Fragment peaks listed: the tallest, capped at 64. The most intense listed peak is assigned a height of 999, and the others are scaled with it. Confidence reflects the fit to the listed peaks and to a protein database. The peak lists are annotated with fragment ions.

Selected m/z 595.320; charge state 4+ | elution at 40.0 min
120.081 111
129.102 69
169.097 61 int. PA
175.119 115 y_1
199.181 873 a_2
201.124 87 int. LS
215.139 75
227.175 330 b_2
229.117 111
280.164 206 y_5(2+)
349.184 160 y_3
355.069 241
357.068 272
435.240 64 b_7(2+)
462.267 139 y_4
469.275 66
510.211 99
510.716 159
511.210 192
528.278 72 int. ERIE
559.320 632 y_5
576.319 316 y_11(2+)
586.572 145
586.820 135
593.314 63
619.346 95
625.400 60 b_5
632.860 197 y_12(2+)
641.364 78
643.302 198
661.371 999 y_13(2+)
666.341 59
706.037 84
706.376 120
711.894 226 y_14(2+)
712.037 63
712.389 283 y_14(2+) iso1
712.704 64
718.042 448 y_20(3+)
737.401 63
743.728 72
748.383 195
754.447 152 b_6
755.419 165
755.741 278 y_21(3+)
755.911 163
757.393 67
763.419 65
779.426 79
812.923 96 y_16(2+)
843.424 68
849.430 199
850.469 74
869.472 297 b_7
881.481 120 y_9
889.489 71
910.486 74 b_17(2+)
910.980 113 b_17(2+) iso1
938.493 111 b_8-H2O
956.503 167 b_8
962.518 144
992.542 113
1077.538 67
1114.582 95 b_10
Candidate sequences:
1. ILERIEDSTGLNRPGPAPLSSR (0.90)
Modifications: none; Intensity explained: 62%; Cleavages seen: 14 of 21; Residues whose order the peaks leave open: E3-I5, N12-R13, P14-A17

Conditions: Biological source: Homo sapiens. Protease for the digest: trypsin. The fragmentation method was HCD.